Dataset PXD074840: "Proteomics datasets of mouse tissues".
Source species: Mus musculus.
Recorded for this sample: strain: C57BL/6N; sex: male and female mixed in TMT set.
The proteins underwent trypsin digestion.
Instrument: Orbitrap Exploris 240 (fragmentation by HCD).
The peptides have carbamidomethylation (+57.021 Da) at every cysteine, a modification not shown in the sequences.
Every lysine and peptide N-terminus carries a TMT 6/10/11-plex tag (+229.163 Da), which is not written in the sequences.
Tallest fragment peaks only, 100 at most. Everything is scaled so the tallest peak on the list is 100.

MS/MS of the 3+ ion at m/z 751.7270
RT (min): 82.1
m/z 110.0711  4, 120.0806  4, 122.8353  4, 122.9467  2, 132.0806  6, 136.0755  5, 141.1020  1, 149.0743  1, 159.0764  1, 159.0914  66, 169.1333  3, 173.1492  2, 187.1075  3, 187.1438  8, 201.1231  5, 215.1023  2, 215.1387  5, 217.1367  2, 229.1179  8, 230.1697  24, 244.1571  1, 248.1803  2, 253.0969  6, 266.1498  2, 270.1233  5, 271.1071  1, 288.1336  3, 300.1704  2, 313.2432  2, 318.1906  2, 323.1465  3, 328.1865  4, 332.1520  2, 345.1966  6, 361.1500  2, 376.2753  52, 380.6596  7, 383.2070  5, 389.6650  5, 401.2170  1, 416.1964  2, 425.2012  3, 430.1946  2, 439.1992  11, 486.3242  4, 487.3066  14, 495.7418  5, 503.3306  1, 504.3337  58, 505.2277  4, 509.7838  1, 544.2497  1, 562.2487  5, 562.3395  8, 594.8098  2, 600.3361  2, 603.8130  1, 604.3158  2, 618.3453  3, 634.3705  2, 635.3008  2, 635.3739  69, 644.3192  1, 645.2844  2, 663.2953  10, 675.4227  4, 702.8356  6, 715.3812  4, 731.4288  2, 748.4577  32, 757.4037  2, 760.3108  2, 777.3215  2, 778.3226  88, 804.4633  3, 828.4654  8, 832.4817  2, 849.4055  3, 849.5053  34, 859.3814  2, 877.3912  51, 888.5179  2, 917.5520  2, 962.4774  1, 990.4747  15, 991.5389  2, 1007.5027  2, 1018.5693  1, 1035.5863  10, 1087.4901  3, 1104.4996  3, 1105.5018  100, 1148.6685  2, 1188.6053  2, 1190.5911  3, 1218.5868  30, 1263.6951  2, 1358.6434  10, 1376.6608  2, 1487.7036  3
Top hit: DCGTDVLDLWTLMQK 99%
Precursor error: +0.2 ppm; Intensity explained: 82%; Backbone bonds with an ion: 14 of 14; Protein's organism: Mus musculus
Assigned peaks: 1105.5018 b8, 778.3226 b5, 635.3739 y3, 159.0914 imm(W), 504.3337 y2, 376.2753 y1, 877.3912 b6, 849.5053 y5, 748.4577 y4, 1218.5868 b9, 230.1697 cleaved tag, 990.4747 b7, 487.3066 y2-NH3, 1035.5863 y6, 663.2953 b4, 229.1179 internal LD, 187.1438 internal TL-CO, 345.1966 b1, 562.2487 b3, 215.1387 internal TL, 201.1231 internal LD-CO, 383.2070 internal LWT-H2O, 270.1233 internal WT-H2O, 505.2277 b2, 486.3242 y2-H2O, 328.1865 internal DVL, 1190.5911 a9, 288.1336 internal WT, 618.3453 y3-NH3, 1087.4901 b8-H2O, 1487.7036 b11-H2O, 187.1075 internal DV-CO, 832.4817 y5-NH3, 300.1704 internal LW, 318.1906 y3++, 760.3108 b5-H2O, 635.3008 a4, 731.4288 y4-NH3, 859.3814 b6-H2O, 645.2844 b4-H2O, 1263.6951 y8, 215.1023 internal DV, 1148.6685 y7, 159.0764 internal GT, 509.7838 y6-NH3++, 401.2170 internal LWT, 244.1571 y2-NH3++, 962.4774 a7